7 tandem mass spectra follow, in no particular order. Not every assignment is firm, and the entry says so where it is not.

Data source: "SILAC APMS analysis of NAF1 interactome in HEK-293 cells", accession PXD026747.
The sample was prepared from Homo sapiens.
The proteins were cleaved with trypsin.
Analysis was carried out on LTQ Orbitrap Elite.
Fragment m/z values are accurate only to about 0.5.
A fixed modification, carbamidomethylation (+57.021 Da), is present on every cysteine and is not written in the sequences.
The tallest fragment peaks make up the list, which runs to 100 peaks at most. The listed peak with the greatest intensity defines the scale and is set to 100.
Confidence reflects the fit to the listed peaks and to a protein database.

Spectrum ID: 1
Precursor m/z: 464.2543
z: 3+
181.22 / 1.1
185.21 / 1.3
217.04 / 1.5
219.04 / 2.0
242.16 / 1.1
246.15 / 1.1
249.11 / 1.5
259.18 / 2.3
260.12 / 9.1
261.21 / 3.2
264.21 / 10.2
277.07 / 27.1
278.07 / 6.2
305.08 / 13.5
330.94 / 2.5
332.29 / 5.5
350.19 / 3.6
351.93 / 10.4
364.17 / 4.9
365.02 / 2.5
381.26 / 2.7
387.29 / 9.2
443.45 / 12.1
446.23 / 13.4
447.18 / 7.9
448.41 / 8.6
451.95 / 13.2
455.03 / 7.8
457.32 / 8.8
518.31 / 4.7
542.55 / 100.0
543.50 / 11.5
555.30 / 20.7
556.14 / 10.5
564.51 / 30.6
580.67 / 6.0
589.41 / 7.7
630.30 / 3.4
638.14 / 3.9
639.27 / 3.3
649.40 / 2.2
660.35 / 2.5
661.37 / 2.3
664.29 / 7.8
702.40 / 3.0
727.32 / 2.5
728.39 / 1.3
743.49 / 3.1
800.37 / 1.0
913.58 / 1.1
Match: no confident match
Observed mass: 1389.741 Da

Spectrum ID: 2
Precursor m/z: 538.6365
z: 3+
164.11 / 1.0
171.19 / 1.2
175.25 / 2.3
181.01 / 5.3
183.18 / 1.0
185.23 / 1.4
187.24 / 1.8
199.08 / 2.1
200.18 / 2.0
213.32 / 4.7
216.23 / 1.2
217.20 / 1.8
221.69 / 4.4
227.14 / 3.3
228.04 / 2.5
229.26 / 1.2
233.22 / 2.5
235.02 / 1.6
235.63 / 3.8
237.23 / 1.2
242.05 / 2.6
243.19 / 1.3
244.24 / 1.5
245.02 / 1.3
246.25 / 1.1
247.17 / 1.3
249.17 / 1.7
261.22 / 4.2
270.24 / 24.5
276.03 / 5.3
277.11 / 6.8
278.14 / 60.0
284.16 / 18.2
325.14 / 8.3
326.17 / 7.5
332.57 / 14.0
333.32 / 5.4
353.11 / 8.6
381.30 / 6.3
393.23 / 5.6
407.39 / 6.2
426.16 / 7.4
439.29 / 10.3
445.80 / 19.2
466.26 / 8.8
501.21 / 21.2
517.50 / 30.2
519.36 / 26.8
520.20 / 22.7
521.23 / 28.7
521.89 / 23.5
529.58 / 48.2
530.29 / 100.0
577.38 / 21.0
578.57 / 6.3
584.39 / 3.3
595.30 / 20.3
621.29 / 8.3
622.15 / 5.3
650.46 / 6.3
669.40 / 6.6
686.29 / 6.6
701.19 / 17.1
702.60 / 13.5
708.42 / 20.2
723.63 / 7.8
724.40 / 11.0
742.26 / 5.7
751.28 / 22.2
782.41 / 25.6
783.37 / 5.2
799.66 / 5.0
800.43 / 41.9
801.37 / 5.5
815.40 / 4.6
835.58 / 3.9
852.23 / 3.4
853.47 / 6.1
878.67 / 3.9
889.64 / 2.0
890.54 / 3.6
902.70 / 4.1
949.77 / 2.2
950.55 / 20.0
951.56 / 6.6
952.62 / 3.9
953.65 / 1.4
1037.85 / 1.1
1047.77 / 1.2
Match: LPR[Label:13C(6)]PPPPEM[Oxidation]PESLK[Label:2H(4)]
Estimated confidence: 0.99
Close rivals: none
Formula: C66[13C]6H114[2H]4N18O21S
Bond coverage: 8 of 13
From protein: Solute carrier family 25 member 3 (SLC25A3, Q00325)
Taxon: Homo sapiens
Observed mass: 1612.888 Da
Order taken from the database: P10-K14
Annotated peaks:
b_5++ 284.16
b_7++ 381.30
b_8++ 445.80
y_13+++ 501.21
b_9++ 519.36
y_5 577.38
y_5 M+1 578.57
y_11++ 621.29
y_12++ 702.60
y_6 724.40
y_13++ 751.28
y_7 853.47
b_8 890.54
y_8 950.55
y_8 M+1 951.56

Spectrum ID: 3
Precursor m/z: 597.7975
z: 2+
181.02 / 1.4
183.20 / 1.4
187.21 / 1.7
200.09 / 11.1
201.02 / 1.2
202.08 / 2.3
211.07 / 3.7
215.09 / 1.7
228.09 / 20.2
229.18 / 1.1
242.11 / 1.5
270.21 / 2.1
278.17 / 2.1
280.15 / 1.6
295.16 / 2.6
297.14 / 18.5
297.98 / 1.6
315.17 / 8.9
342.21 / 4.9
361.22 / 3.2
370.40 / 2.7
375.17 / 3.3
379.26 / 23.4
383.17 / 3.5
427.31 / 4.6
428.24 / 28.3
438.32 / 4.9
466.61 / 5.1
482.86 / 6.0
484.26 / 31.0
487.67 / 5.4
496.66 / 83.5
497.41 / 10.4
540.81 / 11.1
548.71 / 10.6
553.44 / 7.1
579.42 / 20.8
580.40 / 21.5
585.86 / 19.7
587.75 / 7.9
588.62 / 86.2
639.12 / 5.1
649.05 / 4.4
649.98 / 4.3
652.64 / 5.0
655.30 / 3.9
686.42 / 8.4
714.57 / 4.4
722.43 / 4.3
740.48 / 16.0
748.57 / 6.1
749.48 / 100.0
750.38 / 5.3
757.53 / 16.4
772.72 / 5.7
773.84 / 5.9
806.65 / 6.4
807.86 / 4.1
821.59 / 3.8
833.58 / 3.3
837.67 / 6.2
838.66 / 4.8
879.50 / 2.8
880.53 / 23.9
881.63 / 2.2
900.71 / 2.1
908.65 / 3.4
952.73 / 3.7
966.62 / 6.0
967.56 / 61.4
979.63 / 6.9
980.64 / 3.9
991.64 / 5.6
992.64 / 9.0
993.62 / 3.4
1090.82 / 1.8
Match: NLSMPDLENR[Label:13C(6)]
Estimated confidence: 0.99
Close rivals: none
Formula: C42[13C]6H81N15O18S
Bond coverage: 5 of 9
From protein: Beta-2-syntrophin (SNTB2, Q13425)
Taxon: Homo sapiens
Observed mass: 1193.580 Da
Order taken from the database: P5-E8, N9-R10
Annotated peaks:
a_2 200.09
b_2 228.09
y_2-NH3 278.17
y_2 295.16
b_3-H2O 297.14
b_3 315.17
b_4-H2O 428.24
y_8++ 484.26
y_9++ 540.81
parent-H2O++ 588.62
y_6 749.48
y_6 M+1 750.38
y_7 880.53
y_7 M+1 881.63
y_8 967.56

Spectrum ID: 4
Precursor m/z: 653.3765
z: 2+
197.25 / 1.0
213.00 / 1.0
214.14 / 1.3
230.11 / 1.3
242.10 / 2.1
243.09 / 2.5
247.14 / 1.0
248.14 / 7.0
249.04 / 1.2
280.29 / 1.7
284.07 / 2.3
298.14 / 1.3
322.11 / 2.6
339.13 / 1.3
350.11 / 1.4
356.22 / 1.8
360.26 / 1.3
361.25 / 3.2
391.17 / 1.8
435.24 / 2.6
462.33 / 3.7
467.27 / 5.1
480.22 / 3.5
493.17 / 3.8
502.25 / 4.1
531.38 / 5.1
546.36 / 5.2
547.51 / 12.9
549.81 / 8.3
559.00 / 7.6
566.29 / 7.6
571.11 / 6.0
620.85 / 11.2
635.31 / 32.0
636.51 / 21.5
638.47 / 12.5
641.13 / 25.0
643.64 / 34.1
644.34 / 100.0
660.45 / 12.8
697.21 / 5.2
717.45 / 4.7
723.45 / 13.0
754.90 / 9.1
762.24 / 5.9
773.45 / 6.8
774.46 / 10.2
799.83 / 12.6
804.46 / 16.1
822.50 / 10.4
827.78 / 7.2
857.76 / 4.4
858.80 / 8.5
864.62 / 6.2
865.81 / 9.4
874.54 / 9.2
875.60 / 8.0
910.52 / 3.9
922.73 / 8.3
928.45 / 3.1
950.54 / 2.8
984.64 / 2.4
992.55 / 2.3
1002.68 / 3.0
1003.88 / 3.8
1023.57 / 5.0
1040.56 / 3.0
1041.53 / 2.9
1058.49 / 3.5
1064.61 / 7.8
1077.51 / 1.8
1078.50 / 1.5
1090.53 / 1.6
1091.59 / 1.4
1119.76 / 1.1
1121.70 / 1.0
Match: QLNQVNFTLPK[Label:2H(4)]
Estimated confidence: 0.99
Close rivals: none
Formula: C59H92[2H]4N16O17
Bond coverage: 8 of 10
From protein: Rab11 family-interacting protein 1 (RAB11FIP1, Q6WKZ4)
Taxon: Homo sapiens
Observed mass: 1304.738 Da
Order taken from the database: Q1-L2, P10-K11
Annotated peaks:
b_2 242.10
y_2 248.14
y_3 361.25
y_4 462.33
b_4-NH3 467.27
b_5-NH3 566.29
parent-H2O++ 644.34
b_6 697.21
y_6 723.45
y_7-H2O 804.46
y_7 822.50
b_8-NH3 928.45
y_8 950.54
b_9-H2O 1040.56
b_9 1058.49
y_9 1064.61

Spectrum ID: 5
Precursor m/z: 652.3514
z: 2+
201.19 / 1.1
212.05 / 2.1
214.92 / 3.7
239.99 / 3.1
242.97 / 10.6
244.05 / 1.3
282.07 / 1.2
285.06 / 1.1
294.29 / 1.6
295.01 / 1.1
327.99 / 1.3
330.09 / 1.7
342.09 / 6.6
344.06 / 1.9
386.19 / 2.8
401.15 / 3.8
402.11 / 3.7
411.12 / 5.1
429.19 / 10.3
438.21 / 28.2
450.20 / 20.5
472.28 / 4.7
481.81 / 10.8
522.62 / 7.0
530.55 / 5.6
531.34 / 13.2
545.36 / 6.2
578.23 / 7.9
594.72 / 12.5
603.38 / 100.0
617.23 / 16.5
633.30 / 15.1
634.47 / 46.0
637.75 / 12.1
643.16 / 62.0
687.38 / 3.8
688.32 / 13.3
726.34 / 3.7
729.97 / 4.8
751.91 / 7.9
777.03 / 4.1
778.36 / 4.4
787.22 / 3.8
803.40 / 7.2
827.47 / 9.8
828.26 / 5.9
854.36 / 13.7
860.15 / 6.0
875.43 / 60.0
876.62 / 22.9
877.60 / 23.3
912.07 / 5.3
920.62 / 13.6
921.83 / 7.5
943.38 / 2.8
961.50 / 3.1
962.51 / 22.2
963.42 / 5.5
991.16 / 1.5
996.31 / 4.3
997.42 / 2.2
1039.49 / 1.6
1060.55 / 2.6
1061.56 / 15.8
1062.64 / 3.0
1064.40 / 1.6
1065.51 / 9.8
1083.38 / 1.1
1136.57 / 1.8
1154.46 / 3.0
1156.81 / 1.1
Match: LEVSPEAQPTAR[Label:13C(6)]
Estimated confidence: 0.99
Close rivals: none
Formula: C49[13C]6H92N16O20
Bond coverage: 6 of 11
From protein: Rab11 family-interacting protein 1 (RAB11FIP1, Q6WKZ4)
Taxon: Homo sapiens
Observed mass: 1302.688 Da
Order taken from the database: L1-E2, E6-A7, P9-R12
Annotated peaks:
b_2 242.97
b_3 342.09
a_4 401.15
b_4-H2O 411.12
b_4 429.19
y_8++ 438.21
y_4 450.20
y_9++ 481.81
y_10++ 531.34
y_5 578.23
parent-H2O++ 643.16
b_7 726.34
y_7 778.36
b_8 854.36
y_8 875.43
y_8 M+1 876.62
y_9 962.51
y_9 M+1 963.42
y_10 1061.56
y_10 M+1 1062.64

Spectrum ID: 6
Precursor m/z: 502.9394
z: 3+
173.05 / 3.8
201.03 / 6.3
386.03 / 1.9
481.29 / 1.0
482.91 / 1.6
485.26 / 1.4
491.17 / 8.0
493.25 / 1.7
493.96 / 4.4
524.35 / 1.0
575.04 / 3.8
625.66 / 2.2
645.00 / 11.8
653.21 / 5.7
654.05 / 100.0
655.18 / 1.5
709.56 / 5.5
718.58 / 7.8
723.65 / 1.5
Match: AEGTTYR[Label:13C(6)]DELLTK[Label:2H(4)]
Estimated confidence: 0.90
Close rivals: none
Formula: C58[13C]6H101[2H]4N17O24
Bond coverage: 4 of 12
From protein: AP-3 complex subunit delta-1 (AP3D1, O14617)
Taxon: Homo sapiens
Observed mass: 1505.796 Da
Order taken from the database: T5-K13
Annotated peaks:
a_2 173.05
b_2 201.03
y_9++ 575.04
y_10++ 625.66
y_11-H2O++ 645.00
y_11++ 654.05
y_12-H2O++ 709.56
y_12++ 718.58

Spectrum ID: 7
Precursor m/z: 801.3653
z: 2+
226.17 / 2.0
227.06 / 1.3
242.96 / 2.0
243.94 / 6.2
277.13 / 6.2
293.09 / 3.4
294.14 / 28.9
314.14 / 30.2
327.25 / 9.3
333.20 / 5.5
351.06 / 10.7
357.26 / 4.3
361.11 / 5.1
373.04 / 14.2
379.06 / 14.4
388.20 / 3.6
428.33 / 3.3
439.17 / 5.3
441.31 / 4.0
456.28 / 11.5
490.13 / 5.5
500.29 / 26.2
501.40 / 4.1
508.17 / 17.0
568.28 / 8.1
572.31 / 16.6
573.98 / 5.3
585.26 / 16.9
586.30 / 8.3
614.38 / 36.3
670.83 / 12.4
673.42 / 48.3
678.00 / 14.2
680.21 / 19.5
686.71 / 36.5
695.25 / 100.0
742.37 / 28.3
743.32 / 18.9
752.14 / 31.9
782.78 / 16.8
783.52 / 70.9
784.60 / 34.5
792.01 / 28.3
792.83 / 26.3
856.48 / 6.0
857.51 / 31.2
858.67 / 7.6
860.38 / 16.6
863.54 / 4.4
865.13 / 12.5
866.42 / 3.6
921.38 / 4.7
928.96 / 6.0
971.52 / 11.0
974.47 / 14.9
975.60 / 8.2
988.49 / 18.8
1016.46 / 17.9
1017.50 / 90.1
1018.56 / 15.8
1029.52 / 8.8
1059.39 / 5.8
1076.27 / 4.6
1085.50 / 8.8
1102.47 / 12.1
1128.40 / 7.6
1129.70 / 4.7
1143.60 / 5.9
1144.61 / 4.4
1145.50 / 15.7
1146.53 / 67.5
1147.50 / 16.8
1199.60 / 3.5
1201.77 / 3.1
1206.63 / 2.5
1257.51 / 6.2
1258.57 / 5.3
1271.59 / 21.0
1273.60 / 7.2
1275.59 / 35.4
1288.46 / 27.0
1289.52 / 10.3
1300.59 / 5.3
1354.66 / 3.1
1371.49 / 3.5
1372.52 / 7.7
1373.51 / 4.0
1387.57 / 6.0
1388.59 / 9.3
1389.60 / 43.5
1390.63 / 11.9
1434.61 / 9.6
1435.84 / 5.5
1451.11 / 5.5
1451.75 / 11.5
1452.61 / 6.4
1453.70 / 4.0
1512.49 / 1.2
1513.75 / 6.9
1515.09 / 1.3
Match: VLNEECDQNWYK[Label:2H(4)]
Estimated confidence: 0.99
Close rivals: none
Formula: C69H96[2H]4N18O24S
Bond coverage: 11 of 11
From protein: Growth factor receptor-bound protein 2 (GRB2, P62993)
Taxon: Homo sapiens
Observed mass: 1600.716 Da
Order taken from the database: none
Annotated peaks:
y_2 314.14
b_3 327.25
a_4 428.33
b_4-NH3 439.17
b_4 456.28
y_3 500.29
y_3 M+1 501.40
b_5-NH3 568.28
y_8++ 573.98
b_5 585.26
b_5 M+1 586.30
y_4 614.38
y_10++ 695.25
y_5 742.37
y_11++ 752.14
y_6 857.51
y_6 M+1 858.67
b_7 860.38
b_8-NH3 971.52
b_8 988.49
y_7 1017.50
y_7 M+1 1018.56
b_9-NH3 1085.50
b_9 1102.47
y_8 1146.53
y_8 M+1 1147.50
y_9-H2O 1257.51
b_10-NH3 1271.59
y_9 1275.59
b_10 1288.46
b_10 M+1 1289.52
y_10-NH3 1372.52
y_10-NH3 M+1 1373.51
y_10 1389.60
y_10 M+1 1390.63
b_11-NH3 1434.61
b_11 1451.75
b_11 M+1 1452.61